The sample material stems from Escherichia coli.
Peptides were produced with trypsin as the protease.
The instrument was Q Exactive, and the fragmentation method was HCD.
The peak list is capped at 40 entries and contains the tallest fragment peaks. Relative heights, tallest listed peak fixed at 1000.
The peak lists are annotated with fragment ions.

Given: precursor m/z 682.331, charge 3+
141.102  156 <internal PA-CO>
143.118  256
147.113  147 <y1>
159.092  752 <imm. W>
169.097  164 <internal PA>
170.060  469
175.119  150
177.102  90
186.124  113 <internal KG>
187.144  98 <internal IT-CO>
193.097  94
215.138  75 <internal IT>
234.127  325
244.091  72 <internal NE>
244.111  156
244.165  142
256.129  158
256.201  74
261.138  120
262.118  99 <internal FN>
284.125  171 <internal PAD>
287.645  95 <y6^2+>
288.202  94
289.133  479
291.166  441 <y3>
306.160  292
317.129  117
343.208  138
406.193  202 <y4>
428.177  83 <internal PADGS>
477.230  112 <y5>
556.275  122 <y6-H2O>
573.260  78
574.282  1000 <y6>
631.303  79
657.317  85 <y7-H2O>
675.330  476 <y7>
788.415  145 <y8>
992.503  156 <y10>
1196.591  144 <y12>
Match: [Carbamidomethyl]-WFNESKGFGFITPADGSK
Confidence: 35%
Runners-up: WFNESK[Carbamidomethyl]GFGFITPADGSK, probability 25%; WFNE[Carbamidomethyl]SKGFGFITPADGSK, probability 10%; other, probability 30%
Neutral mass: 2043.971 Da